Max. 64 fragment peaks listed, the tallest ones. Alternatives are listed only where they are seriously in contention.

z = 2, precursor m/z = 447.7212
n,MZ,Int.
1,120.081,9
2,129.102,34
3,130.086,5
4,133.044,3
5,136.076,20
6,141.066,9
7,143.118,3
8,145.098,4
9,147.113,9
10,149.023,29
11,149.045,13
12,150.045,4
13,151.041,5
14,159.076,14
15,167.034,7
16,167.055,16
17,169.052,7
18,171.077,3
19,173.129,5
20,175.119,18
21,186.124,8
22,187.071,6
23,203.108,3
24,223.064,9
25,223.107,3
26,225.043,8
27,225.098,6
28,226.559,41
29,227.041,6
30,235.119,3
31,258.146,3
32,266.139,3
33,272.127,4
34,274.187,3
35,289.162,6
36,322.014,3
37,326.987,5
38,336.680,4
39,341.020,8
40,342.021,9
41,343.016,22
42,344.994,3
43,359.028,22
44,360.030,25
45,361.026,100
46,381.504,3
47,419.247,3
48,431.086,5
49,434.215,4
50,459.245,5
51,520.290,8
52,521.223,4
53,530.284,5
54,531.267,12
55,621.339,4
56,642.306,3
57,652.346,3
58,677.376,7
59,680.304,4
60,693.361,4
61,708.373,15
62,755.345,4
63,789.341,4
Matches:
1. GESTTMIR: 80%
Peak assignments: 159.08 a(2) | 175.12 y(1) | 187.07 b(2) | 419.25 y(3) | 520.29 y(4) | 621.34 y(5) | 708.37 y(6)

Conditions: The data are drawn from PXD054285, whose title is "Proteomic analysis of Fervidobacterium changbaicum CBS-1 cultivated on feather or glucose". Organism: Fervidobacterium changbaicum. Sample details: strain: CBS-1; genome: CP026721. Protease used: trypsin. Data acquired on Orbitrap Exploris 480.